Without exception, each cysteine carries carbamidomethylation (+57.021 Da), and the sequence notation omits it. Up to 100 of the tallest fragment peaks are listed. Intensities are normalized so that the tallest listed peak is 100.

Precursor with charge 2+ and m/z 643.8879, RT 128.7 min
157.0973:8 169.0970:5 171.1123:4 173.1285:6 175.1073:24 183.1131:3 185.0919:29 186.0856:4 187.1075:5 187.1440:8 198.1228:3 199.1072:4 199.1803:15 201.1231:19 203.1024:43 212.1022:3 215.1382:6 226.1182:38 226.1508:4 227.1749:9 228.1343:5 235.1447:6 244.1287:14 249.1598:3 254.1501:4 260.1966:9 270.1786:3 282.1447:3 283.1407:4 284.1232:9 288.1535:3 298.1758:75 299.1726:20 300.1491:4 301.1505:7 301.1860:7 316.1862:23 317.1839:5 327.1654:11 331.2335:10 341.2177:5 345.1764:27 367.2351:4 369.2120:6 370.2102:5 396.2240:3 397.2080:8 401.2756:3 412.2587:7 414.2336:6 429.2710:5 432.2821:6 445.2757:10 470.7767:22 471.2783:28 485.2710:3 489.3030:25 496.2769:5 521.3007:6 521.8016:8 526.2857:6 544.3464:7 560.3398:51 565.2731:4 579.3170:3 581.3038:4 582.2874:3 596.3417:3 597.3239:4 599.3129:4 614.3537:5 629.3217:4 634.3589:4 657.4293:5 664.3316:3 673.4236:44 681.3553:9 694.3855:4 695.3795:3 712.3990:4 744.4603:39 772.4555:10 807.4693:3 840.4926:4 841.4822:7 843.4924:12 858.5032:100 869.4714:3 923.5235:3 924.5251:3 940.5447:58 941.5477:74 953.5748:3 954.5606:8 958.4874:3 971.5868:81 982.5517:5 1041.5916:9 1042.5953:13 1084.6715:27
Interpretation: TTILNAIAGTALK
Confidence in the match: near certain
Mods: none; Precursor mass error: +0.5 ppm; Share of listed intensity explained: 55%; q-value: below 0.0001; Observed mass: 1285.761 Da; Residues whose order the peaks leave open: L12-K13
Ion assignments: 858.5032 y(9)+ | 971.5868 y(10)+ | 298.1758 b(3)-H2O+ | 560.3398 y(6)+ | 673.4236 y(7)+ | 203.1024 b(2)+ | 744.4603 y(8)+ | 185.0919 b(2)-H2O+ | 1084.6715 y(11)+ | 489.3030 y(5)+ | 175.1073 a(2)+ | 316.1862 b(3)+ | 299.1726 int. LNA | 199.1803 int. IL-CO | 331.2335 y(3)+ | 260.1966 y(2)+ | 227.1749 int. IL | 954.5606 y(10)-NH3+ | 187.1440 int. TI-CO | 841.4822 y(9)-NH3+ | 301.1505 int. AGTA | 432.2821 y(4)+ | 526.2857 b(5)-NH3+ | 215.1382 int. TI | 614.3537 b(6)+ | 429.2710 b(4)+ | 341.2177 int. ILN | 228.1343 int. LN | 370.2102 int. NAIA | 186.0856 int. NA | 597.3239 b(6)-NH3+ | 840.4926 y(9)-H2O+ | 596.3417 b(6)-H2O+ | 953.5748 y(10)-H2O+ | 401.2756 a(4)+

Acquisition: Origin (species): Aquifex aeolicus. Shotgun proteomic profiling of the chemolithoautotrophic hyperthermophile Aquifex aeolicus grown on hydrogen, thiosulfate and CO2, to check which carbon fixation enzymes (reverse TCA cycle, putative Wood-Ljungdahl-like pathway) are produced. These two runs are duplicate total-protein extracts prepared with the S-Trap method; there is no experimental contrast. The digesting enzyme was trypsin. Note that the data were acquired on Q Exactive with HCD fragmentation.